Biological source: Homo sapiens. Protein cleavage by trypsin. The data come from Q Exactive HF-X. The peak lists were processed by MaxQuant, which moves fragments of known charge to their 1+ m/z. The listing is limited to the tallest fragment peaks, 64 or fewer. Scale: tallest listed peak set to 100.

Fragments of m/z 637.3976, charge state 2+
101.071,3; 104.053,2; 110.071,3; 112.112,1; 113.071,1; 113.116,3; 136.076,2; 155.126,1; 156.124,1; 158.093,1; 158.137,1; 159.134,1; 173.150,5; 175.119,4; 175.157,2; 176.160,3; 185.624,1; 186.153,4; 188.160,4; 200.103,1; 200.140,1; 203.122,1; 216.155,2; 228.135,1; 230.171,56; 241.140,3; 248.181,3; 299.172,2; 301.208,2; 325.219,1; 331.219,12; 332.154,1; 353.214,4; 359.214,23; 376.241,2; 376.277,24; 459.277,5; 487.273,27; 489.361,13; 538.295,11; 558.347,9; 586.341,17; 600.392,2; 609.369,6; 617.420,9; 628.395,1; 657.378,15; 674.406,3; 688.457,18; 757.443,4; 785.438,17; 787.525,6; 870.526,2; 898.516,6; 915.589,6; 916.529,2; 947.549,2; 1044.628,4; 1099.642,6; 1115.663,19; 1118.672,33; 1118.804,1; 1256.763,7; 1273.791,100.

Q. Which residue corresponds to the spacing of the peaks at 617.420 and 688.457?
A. Measured gap 71.037 versus residue mass 71.037: a match to alanine (A).

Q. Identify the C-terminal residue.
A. Lysine [K].

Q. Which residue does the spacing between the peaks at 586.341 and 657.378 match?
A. The difference is 71.037, which corresponds to alanine (A), residue mass 71.037.

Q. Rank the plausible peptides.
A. [TMT6plex]-EQVAQLK[TMT6plex]
Probability: 99%

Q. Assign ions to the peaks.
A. imm Q at 101.071, cleaved tag at 230.171, int. QVA at 299.172, a1 at 331.219, b1 at 359.214, y1 at 376.277, a2 at 459.277, b2 at 487.273, y2 at 489.361, a3 at 558.347, b3 at 586.341, y3-17 at 600.392, y3 at 617.420, precursor-18(2+) at 628.395, b4 at 657.378, y4 at 688.457, a5 at 757.443, b5 at 785.438, y5 at 787.525, a6 at 870.526, b6 at 898.516, y6 at 915.589, precursor at 1273.791

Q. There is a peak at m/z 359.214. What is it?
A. The ion observed at m/z 359.214 is b1. It represents the first residue (E), charge 1+.

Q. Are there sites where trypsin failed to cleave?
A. None.